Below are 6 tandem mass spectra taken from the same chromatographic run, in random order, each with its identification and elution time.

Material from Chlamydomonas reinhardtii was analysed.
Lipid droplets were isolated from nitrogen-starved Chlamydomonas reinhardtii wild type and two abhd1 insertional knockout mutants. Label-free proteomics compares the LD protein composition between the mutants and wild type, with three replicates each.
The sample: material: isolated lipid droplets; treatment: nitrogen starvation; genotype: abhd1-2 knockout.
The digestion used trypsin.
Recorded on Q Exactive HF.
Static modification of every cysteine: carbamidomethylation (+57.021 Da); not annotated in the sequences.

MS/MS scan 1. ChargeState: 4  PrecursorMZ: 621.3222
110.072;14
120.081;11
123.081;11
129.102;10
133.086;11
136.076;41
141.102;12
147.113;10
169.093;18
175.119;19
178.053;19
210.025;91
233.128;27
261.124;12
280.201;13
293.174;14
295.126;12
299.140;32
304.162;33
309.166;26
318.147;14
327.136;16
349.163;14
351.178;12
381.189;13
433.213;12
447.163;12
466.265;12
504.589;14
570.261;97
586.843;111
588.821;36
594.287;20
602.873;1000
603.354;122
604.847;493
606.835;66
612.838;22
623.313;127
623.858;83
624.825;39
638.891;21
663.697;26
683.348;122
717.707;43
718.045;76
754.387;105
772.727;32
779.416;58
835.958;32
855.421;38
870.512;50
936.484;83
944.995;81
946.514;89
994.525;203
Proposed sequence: APYYVW[Dioxidation]IGRLPSVGHALHEER (strong)
Explained peaks:
110.072;14 <immonium H>
120.081;11 <n/a>
123.081;11 <n/a>
129.102;10 <n/a>
133.086;11 <n/a>
136.076;41 <immonium Y>
141.102;12 <a2>
147.113;10 <n/a>
169.093;18 <n/a>
175.119;19 <y1>
178.053;19 <n/a>
210.025;91 <n/a>
233.128;27 <n/a>
261.124;12 <n/a>
280.201;13 <n/a>
293.174;14 <n/a>
295.126;12 <n/a>
299.140;32 <n/a>
304.162;33 <y2>
309.166;26 <n/a>
318.147;14 <n/a>
327.136;16 <n/a>
349.163;14 <n/a>
351.178;12 <n/a>
381.189;13 <int SVGH>
433.213;12 <n/a>
447.163;12 <n/a>
466.265;12 <n/a>
504.589;14 <n/a>
570.261;97 <y4>
586.843;111 <n/a>
588.821;36 <n/a>
594.287;20 <b5>
602.873;1000 <n/a>
603.354;122 <n/a>
604.847;493 <n/a>
606.835;66 <n/a>
612.838;22 <n/a>
623.313;127 <n/a>
623.858;83 <n/a>
624.825;39 <n/a>
638.891;21 <n/a>
663.697;26 <n/a>
683.348;122 <y5>
717.707;43 <y18^3>
718.045;76 <y18^3 13C>
754.387;105 <y6>
772.727;32 <n/a>
779.416;58 <y14^2>
835.958;32 <y15^2>
855.421;38 <n/a>
870.512;50 <n/a>
936.484;83 <y16-17^2>
944.995;81 <y16^2>
946.514;89 <n/a>
994.525;203 <y17^2>
Recorded at 104.0 min

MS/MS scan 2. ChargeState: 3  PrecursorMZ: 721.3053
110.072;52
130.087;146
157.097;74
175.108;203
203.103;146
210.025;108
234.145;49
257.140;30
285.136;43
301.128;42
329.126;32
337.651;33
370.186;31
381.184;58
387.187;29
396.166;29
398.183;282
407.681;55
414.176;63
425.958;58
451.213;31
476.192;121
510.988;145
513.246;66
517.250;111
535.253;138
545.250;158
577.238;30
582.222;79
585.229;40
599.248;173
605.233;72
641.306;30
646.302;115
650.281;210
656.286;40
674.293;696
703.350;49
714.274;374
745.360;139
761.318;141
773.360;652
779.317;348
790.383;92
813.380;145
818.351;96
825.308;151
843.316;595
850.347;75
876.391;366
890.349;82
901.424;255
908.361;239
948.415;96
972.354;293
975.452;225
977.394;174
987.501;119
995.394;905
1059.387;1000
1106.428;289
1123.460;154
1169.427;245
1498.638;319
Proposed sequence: TTPYHFEVQSEEDW[Dioxidation]M[Oxidation]SK (strong)
Explained peaks:
110.072;52 <immonium H>
130.087;146 <y1-17>
157.097;74 <n/a>
175.108;203 <a2>
203.103;146 <b2>
210.025;108 <n/a>
234.145;49 <y2>
257.140;30 <n/a>
285.136;43 <n/a>
301.128;42 <n/a>
329.126;32 <n/a>
337.651;33 <n/a>
370.186;31 <n/a>
381.184;58 <y3>
387.187;29 <n/a>
396.166;29 <int HFE-18>
398.183;282 <int PYH>
407.681;55 <n/a>
414.176;63 <int HFE>
425.958;58 <n/a>
451.213;31 <n/a>
476.192;121 <n/a>
510.988;145 <n/a>
513.246;66 <int HFEV>
517.250;111 <n/a>
535.253;138 <y4-64>
545.250;158 <int PYHF>
577.238;30 <int YHFE>
582.222;79 <y4-17>
585.229;40 <y9-18^2>
599.248;173 <y4>
605.233;72 <n/a>
641.306;30 <n/a>
646.302;115 <n/a>
650.281;210 <y5-64>
656.286;40 <n/a>
674.293;696 <int PYHFE>
703.350;49 <n/a>
714.274;374 <y5>
745.360;139 <n/a>
761.318;141 <n/a>
773.360;652 <int PYHFEV>
779.317;348 <y6-64>
790.383;92 <n/a>
813.380;145 <n/a>
818.351;96 <y13-64^2>
825.308;151 <y6-18>
843.316;595 <y6>
850.347;75 <y13^2>
876.391;366 <b7>
890.349;82 <n/a>
901.424;255 <n/a>
908.361;239 <y7-64>
948.415;96 <n/a>
972.354;293 <y7>
975.452;225 <b8>
977.394;174 <n/a>
987.501;119 <n/a>
995.394;905 <y8-64>
1059.387;1000 <y8>
1106.428;289 <n/a>
1123.460;154 <n/a>
1169.427;245 <y9-18>
1498.638;319 <y12-64>
Recorded at 72.7 min

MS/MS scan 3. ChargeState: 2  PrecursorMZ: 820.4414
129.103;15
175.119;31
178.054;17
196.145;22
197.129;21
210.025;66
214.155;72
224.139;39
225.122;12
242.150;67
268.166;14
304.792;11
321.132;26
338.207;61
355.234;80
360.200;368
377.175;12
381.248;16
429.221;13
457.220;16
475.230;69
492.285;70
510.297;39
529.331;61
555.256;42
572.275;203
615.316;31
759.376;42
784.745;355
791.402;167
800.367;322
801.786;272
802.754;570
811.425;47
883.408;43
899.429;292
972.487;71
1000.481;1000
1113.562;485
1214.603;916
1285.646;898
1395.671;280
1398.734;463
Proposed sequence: QLLATITVNNPN[Deamidated]GQR (very strong)
Explained peaks:
129.103;15 <n/a>
175.119;31 <y1>
178.054;17 <n/a>
196.145;22 <n/a>
197.129;21 <n/a>
210.025;66 <n/a>
214.155;72 <a2>
224.139;39 <b2-18>
225.122;12 <b2-17>
242.150;67 <b2>
268.166;14 <n/a>
304.792;11 <n/a>
321.132;26 <n/a>
338.207;61 <b3-17>
355.234;80 <b3>
360.200;368 <y3>
377.175;12 <n/a>
381.248;16 <n/a>
429.221;13 <n/a>
457.220;16 <n/a>
475.230;69 <y4>
492.285;70 <n/a>
510.297;39 <b5-17>
529.331;61 <n/a>
555.256;42 <y5-17>
572.275;203 <y5>
615.316;31 <n/a>
759.376;42 <n/a>
784.745;355 <n/a>
791.402;167 <n/a>
800.367;322 <y7>
801.786;272 <n/a>
802.754;570 <n/a>
811.425;47 <prec-18^2>
883.408;43 <n/a>
899.429;292 <y8>
972.487;71 <n/a>
1000.481;1000 <y9>
1113.562;485 <y10>
1214.603;916 <y11>
1285.646;898 <y12>
1395.671;280 <n/a>
1398.734;463 <y13>
Recorded at 77.2 min

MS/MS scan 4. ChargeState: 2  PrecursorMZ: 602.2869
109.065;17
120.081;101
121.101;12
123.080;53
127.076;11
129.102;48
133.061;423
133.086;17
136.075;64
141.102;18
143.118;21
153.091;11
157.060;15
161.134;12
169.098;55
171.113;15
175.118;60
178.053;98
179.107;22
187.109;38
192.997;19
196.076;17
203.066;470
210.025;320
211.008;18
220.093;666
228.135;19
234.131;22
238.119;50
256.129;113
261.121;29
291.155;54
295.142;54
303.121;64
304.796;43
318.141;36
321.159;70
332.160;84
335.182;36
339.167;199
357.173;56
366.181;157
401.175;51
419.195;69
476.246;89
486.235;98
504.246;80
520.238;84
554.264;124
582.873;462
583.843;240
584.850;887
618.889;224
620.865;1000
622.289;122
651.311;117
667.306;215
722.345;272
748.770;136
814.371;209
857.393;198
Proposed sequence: YPASTFFAVSN (very strong)
Explained peaks:
109.065;17 <n/a>
120.081;101 <immonium F>
121.101;12 <n/a>
123.080;53 <n/a>
127.076;11 <n/a>
129.102;48 <n/a>
133.061;423 <y1>
133.086;17 <n/a>
136.075;64 <immonium Y>
141.102;18 <n/a>
143.118;21 <n/a>
153.091;11 <n/a>
157.060;15 <n/a>
161.134;12 <n/a>
169.098;55 <n/a>
171.113;15 <n/a>
175.118;60 <n/a>
178.053;98 <n/a>
179.107;22 <n/a>
187.109;38 <n/a>
192.997;19 <n/a>
196.076;17 <n/a>
203.066;470 <y2-17>
210.025;320 <n/a>
211.008;18 <n/a>
220.093;666 <y2>
228.135;19 <n/a>
234.131;22 <n/a>
238.119;50 <int PAS-18>
256.129;113 <int PAS>
261.121;29 <b2>
291.155;54 <n/a>
295.142;54 <n/a>
303.121;64 <n/a>
304.796;43 <n/a>
318.141;36 <n/a>
321.159;70 <n/a>
332.160;84 <b3>
335.182;36 <n/a>
339.167;199 <n/a>
357.173;56 <int PAST>
366.181;157 <int FFA>
401.175;51 <b4-18>
419.195;69 <b4>
476.246;89 <n/a>
486.235;98 <n/a>
504.246;80 <int PASTF>
520.238;84 <b5>
554.264;124 <n/a>
582.873;462 <n/a>
583.843;240 <n/a>
584.850;887 <n/a>
618.889;224 <n/a>
620.865;1000 <n/a>
622.289;122 <n/a>
651.311;117 <int PASTFF>
667.306;215 <b6>
722.345;272 <n/a>
748.770;136 <n/a>
814.371;209 <b7>
857.393;198 <n/a>
Recorded at 107.2 min

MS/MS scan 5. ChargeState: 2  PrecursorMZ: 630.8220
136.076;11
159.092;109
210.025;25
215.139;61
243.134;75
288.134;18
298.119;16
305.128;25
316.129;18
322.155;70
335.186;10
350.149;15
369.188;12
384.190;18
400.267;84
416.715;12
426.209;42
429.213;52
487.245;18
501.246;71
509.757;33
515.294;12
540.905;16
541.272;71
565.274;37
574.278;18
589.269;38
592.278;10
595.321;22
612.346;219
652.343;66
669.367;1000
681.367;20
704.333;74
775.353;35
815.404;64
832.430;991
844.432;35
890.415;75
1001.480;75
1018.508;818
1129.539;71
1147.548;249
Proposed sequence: IEWYGPDRPK (very strong)
Explained peaks:
136.076;11 <immonium Y>
159.092;109 <immonium W>
210.025;25 <n/a>
215.139;61 <a2>
243.134;75 <b2>
288.134;18 <int EW-28>
298.119;16 <int EW-18>
305.128;25 <n/a>
316.129;18 <int EW>
322.155;70 <int WY-28>
335.186;10 <y6^2>
350.149;15 <int WY>
369.188;12 <int PDR>
384.190;18 <n/a>
400.267;84 <y3>
416.715;12 <y7^2>
426.209;42 <int GPDR>
429.213;52 <b3>
487.245;18 <n/a>
501.246;71 <y8-17^2>
509.757;33 <y8^2>
515.294;12 <y4>
540.905;16 <n/a>
541.272;71 <n/a>
565.274;37 <y9-18^2>
574.278;18 <y9^2>
589.269;38 <n/a>
592.278;10 <b4>
595.321;22 <y5-17>
612.346;219 <y5>
652.343;66 <y6-17>
669.367;1000 <y6>
681.367;20 <n/a>
704.333;74 <n/a>
775.353;35 <n/a>
815.404;64 <y7-17>
832.430;991 <y7>
844.432;35 <n/a>
890.415;75 <n/a>
1001.480;75 <y8-17>
1018.508;818 <y8>
1129.539;71 <y9-18>
1147.548;249 <y9>
Recorded at 52.1 min

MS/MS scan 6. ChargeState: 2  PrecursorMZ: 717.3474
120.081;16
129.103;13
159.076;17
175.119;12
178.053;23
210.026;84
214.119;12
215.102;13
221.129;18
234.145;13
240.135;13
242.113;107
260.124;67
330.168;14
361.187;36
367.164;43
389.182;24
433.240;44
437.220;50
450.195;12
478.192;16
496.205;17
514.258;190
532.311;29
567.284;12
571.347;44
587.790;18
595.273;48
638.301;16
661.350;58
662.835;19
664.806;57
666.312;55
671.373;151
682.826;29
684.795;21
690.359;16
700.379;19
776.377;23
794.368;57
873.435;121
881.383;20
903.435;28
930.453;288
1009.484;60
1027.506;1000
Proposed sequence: SATFPGPDEVAQSK (very strong)
Explained peaks:
120.081;16 <immonium F>
129.103;13 <y1-18>
159.076;17 <b2>
175.119;12 <n/a>
178.053;23 <n/a>
210.026;84 <n/a>
214.119;12 <n/a>
215.102;13 <n/a>
221.129;18 <n/a>
234.145;13 <y2>
240.135;13 <n/a>
242.113;107 <b3-18>
260.124;67 <b3>
330.168;14 <n/a>
361.187;36 <n/a>
367.164;43 <int PGPD>
389.182;24 <b4-18>
433.240;44 <y4>
437.220;50 <y8^2>
450.195;12 <n/a>
478.192;16 <n/a>
496.205;17 <int PGPDE>
514.258;190 <y10^2>
532.311;29 <y5>
567.284;12 <n/a>
571.347;44 <n/a>
587.790;18 <y11^2>
595.273;48 <int PGPDEV>
638.301;16 <n/a>
661.350;58 <y6>
662.835;19 <n/a>
664.806;57 <n/a>
666.312;55 <n/a>
671.373;151 <n/a>
682.826;29 <n/a>
684.795;21 <n/a>
690.359;16 <n/a>
700.379;19 <n/a>
776.377;23 <y7>
794.368;57 <n/a>
873.435;121 <y8>
881.383;20 <n/a>
903.435;28 <n/a>
930.453;288 <y9>
1009.484;60 <y10-18>
1027.506;1000 <y10>
Recorded at 53.8 min